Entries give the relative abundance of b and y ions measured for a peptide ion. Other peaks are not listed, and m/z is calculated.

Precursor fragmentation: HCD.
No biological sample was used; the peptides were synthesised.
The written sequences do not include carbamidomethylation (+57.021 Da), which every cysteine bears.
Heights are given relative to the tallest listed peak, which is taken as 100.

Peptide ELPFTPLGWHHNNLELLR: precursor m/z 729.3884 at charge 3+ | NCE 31
175.1190 7 y1
243.1339 10 b2
288.2030 2 y2
401.2871 5 y3
504.7829 8 y8²⁺
530.3297 3 y4
573.3123 10 y9²⁺
666.3520 3 y10²⁺
694.8627 16 y11²⁺
751.4048 9 y12²⁺
757.4567 3 y6
799.9312 100 y13²⁺
850.4550 43 y14²⁺
855.4611 1 b8
871.4996 11 y7
923.9892 16 y15²⁺
972.5156 29 y16²⁺
1008.5585 15 y8
1145.6174 9 y9
1331.6968 1 y10
1388.7181 2 y11

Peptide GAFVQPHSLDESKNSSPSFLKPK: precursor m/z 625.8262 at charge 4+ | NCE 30
129.0659 35 b2
147.1128 24 y1
244.1656 55 y2
276.1343 58 b3
372.2605 14 y3
375.2027 31 b4
408.7525 17 y7²⁺
485.3446 13 y4
632.4130 12 y5
634.3303 30 y17³⁺
660.3695 17 y12²⁺
666.6812 100 y18³⁺
709.3674 57 y19³⁺
737.3729 11 b7
742.3902 71 y20³⁺
785.3973 12 b22³⁺
791.4130 83 y21³⁺
799.3839 13 b15²⁺
816.4978 37 y7
882.4623 21 y16²⁺
999.5182 74 y18²⁺
1065.0186 8 b20²⁺
1104.6047 15 y10

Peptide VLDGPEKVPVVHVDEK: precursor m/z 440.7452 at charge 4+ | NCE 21
147.1128 1 y1
213.1598 11 b2
276.1554 16 y2
314.1585 3 y5²⁺
363.6927 2 y6²⁺
459.2575 3 y12³⁺
461.7533 9 y8²⁺
468.2635 1 b9²⁺
478.2647 14 y13³⁺
490.2508 3 y4
495.6084 3 b14³⁺
511.2875 4 y9²⁺
516.6070 100 y14³⁺
554.3017 72 y15³⁺
627.3097 5 y5
716.8934 2 y13²⁺
726.3781 3 y6
739.3985 3 b7
774.4069 1 y14²⁺
922.4993 2 y8

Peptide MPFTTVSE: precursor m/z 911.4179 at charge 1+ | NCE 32
229.1005 31 b2
235.0925 30 y2
334.1609 14 y3
376.1689 100 b3
477.2166 55 b4
578.2643 41 b5
677.3327 13 b6
780.3774 25 y7

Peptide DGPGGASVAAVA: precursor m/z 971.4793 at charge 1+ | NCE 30
327.1299 23 b4
455.1885 94 b6
542.2205 37 b7
641.2889 34 b8
712.3260 88 b9
783.3632 100 b10
882.4316 26 b11